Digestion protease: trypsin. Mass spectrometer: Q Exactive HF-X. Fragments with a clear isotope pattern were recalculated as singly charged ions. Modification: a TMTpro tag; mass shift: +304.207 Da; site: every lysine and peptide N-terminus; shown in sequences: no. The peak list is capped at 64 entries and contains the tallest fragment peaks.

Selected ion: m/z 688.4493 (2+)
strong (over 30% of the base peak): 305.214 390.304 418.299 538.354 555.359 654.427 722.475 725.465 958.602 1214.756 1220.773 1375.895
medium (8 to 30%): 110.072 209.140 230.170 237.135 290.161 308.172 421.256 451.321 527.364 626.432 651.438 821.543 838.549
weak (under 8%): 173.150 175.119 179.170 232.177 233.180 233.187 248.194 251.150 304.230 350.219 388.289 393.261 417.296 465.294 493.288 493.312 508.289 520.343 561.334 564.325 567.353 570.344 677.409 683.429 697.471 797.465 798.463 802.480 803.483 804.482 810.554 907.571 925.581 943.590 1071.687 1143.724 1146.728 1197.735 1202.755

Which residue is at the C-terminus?
It is lysine (K).

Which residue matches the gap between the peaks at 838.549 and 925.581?
The gap is 87.032, which matches serine (S), residue mass 87.032.

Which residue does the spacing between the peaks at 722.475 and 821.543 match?
Taking the difference yields 99.068, in agreement with valine (V), residue mass 99.068.

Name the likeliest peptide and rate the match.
{"IHVAISK": "99%"}

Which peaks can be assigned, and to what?
H immonium 110.072
HV-CO internal 209.140
HV internal 237.135
cleaved tag 305.214
HVA internal 308.172
a1 390.304
b1 418.299
HVAI internal 421.256
y1 451.321
y2-H2O 520.343
a2 527.364
y2 538.354
b2 555.359
a3 626.432
y3 651.438
b3 654.427
a4 697.471
y4 722.475
b4 725.465
a5 810.554
y5 821.543
b5 838.549
b6-H2O 907.571
b6 925.581
y6 958.602
precursor 1375.895

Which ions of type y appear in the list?
y1, y2, y3, y4, y5 and y6.